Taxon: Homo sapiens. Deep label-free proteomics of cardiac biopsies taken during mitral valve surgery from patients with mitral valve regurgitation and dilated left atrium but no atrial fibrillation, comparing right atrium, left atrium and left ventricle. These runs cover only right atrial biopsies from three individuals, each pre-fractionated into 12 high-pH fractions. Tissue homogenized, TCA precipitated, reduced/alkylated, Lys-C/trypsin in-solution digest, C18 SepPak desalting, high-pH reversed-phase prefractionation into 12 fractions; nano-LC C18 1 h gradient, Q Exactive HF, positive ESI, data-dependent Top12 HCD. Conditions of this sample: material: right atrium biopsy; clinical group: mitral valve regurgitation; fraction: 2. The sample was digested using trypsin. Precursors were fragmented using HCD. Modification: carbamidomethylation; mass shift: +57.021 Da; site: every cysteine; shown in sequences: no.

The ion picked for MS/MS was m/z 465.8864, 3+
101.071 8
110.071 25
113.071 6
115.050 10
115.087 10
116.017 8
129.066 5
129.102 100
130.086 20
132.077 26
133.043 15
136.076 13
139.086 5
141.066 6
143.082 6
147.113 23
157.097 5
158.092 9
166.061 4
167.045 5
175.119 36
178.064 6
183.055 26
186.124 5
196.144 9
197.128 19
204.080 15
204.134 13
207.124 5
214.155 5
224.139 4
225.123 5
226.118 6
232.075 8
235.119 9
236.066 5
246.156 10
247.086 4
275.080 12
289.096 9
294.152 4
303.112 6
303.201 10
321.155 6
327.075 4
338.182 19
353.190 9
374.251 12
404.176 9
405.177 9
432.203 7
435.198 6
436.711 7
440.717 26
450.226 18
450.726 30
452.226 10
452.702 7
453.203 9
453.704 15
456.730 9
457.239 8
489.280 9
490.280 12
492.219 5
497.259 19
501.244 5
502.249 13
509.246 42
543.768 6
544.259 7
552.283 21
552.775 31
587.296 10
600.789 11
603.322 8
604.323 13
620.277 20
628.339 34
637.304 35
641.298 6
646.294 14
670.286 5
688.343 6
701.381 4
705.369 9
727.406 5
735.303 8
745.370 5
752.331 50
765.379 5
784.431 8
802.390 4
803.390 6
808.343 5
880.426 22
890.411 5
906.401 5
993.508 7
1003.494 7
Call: NCQLKDQGNYR (0.99)
Mods: only the fixed ones
Molecular formula: C56H90N20O20S
Calculated mass: 1394.6361 Da
Precursor error: +0.9 ppm
Explained intensity: 35%
Bond coverage: 10 of 10
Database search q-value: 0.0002
Source protein: Titin (TTN, Q8WZ42)
Location: 9645-9655
Measured neutral mass: 1394.637 Da
Fragment annotation: y6 = 752.331 | y4 = 509.246 | y1 = 175.119 | y5 = 637.304 | y9-NH3^2 = 552.775 | y7^2 = 440.717 | y7 = 880.426 | y9-H2O^2 = 552.283 | y5-NH3 = 620.277 | y8^2 = 497.259 | y2 = 338.182 | Imm-C(cam) = 133.043 | Imm-Y = 136.076 | b2 = 275.080 | y3 = 452.226 | y1-NH3 = 158.092 | y6-NH3 = 735.303 | Imm-Q = 101.071 | y7-NH3^2 = 432.203 | y8 = 993.508 | y10^2 = 641.298 | y3-NH3 = 435.198 | y2-NH3 = 321.155 | y4-NH3 = 492.219 | a2 = 247.086